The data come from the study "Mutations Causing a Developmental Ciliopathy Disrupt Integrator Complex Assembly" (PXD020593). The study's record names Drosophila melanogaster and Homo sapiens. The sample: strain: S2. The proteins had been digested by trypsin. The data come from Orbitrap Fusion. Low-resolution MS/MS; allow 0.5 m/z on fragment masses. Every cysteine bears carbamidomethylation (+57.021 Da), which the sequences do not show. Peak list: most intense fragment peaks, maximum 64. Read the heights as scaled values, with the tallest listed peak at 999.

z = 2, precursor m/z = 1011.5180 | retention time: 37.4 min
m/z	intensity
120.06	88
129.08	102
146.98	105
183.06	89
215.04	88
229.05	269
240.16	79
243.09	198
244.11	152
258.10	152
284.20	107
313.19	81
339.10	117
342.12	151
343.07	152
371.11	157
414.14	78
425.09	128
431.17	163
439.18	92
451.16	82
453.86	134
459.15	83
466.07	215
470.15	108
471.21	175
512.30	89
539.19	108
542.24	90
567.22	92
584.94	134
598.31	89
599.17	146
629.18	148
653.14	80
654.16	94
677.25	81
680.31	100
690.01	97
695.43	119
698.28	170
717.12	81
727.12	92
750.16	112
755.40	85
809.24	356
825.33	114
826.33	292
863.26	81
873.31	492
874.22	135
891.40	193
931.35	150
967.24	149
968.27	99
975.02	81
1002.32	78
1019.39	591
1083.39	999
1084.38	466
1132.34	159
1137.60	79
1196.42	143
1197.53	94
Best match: DLIEQVGAIPLPFYGM[+15.9949]DK
Confidence: high, 99%
Modified residues: oxidation on M16; Chemical formula: C93H144N20O28S; Theoretical neutral mass: 2021.0180 Da; Cleavages seen: 12 of 17; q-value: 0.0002; From protein: Cleavage and polyadenylation specificity factor subunit 4 (Clp, Q9VPT8); Protein positions: 18-35; Organism: Drosophila melanogaster; Order not fixed by the main ion series: D1-L2, P10-L11, P12-F13, G15-D17
Explained peaks:
  120.06 imm(F)
  129.08 y1-18
  146.98 y1
  229.05 b2
  342.12 b3
  466.07 y4
  471.21 b4
  542.24 y9^2
  599.17 b5
  629.18 y5
  680.31 b6-18
  698.28 b6
  755.40 b7
  809.24 b8-17
  826.33 b8
  873.31 y7
  874.22 y7 isotope
  1002.32 prec-18^2
  1019.39 b10-17
  1083.39 y9
  1084.38 y9 isotope
  1196.42 y10
  1197.53 y10 isotope